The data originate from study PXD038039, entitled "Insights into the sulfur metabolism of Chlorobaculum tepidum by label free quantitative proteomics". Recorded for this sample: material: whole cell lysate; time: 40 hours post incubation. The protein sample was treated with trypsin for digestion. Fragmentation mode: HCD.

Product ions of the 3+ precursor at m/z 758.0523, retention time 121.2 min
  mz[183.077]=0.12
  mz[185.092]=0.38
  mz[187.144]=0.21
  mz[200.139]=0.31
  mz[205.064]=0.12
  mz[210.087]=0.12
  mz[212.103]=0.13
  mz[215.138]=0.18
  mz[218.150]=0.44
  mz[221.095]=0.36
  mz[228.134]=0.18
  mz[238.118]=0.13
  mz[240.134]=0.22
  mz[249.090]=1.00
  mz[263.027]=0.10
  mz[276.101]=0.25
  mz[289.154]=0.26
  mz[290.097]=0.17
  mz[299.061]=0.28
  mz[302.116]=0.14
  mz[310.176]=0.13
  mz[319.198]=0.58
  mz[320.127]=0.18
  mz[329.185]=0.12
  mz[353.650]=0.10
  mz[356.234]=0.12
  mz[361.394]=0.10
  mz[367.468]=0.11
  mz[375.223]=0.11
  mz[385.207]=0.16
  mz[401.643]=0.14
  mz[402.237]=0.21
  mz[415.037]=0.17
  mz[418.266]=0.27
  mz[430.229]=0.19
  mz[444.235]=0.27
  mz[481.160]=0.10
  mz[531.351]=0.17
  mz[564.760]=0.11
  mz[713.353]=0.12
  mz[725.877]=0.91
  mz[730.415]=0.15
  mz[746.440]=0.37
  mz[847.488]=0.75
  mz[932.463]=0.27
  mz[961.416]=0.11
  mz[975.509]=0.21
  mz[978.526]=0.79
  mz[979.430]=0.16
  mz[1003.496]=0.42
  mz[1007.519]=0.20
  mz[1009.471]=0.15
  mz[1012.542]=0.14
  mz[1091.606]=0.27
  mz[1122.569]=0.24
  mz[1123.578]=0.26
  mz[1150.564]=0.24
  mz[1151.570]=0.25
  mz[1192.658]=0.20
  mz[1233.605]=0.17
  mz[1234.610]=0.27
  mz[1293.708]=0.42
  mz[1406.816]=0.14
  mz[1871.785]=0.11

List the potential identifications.
1. M[+15.9949]TASSDEKITTIMTTNLVTAK (prob. 0.99)

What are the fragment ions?
218.150  y2
319.198  y3
418.266  y4
531.351  y5
746.440  y7
847.488  y8
978.526  y9
1091.606  y10
1192.658  y11
1293.708  y12
1012.542  y19^2
249.090  b2
320.127  b3
979.430  b9
200.139  y2-H2O
185.092  b2-CH4SO
302.116  b3-H2O
221.095  a2
187.144  int. IT-CO
215.138  int. IT
228.134  int. NL
290.097  int. SSD
329.185  int. TNL
430.229  int. TTNL

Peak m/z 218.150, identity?
The ion observed at m/z 218.150 is y2. It represents the last 2 residues (AK), charge 1+.

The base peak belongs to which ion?
Ion b2 is the peak at m/z 249.090: the first 2 residues (MT), charge 1+.

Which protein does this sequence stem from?
Inosine-5'-monophosphate dehydrogenase (guaB, Q8KCW4), residues 146 to 166.